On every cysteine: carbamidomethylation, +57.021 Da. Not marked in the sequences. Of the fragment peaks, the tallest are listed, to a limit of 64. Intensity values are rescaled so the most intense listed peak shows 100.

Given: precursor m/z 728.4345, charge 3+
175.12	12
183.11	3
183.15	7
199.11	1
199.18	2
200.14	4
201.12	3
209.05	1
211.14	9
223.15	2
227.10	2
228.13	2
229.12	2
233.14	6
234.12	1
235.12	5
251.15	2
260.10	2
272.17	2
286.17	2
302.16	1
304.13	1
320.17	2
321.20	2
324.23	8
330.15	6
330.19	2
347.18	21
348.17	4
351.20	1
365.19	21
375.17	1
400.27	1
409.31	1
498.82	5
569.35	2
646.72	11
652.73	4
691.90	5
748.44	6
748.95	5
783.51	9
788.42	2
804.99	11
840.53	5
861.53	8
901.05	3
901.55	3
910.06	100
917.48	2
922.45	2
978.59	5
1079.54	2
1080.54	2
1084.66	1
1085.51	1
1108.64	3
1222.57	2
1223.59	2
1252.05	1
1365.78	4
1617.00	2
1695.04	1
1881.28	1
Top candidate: NLHPILISAVERPLIASALR (0.90)
Mods: none
Formula: C99H171N29O26
Calculated mass: 2182.2950 Da
Precursor error: -6.1 ppm
Matched intensity: 73%
From protein: DNA binding HTH domain-containing protein (NITMOv2_0331, A0A0K2G7C4)
Organism: Nitrospira moscoviensis
Neutral mass: 2182.282 Da
Annotation: 175.12 is y(1), 183.11 is internal IS-H2O, 183.15 is internal PI-CO, 200.14 is a(2), 201.12 is internal IS, 211.14 is internal PI, 223.15 is internal LH-CO, 228.13 is b(2), 229.12 is internal VE, 235.12 is internal HP, 251.15 is internal LH, 324.23 is internal PIL, 347.18 is b(3)-H2O, 365.19 is b(3), 498.82 is y(9)++, 691.90 is y(13)++, 748.44 is y(14)++, 804.99 is y(15)++, 840.53 is y(8), 861.53 is y(16)++, 901.05 is y(17)-H2O++, 901.55 is y(17)-NH3++, 910.06 is y(17)++, 978.59 is y(18)++, 1108.64 is y(10)-NH3, 1365.78 is y(13)-NH3

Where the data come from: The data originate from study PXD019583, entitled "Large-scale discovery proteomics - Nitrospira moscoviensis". Sample origin: Nitrospira moscoviensis. The sample: run type: fraction series; strain: M-1; genome: NZ_CP011801.1; material: cells; medium: NOB mineral salts medium with nitrite; setting: membrane bioreactor, steady state; extract: soluble protein fraction, high pH reversed-phase fractionated; fraction: high pH fraction 8. Proteins were cut into peptides with trypsin. Tandem mass spectra were obtained on Q Exactive.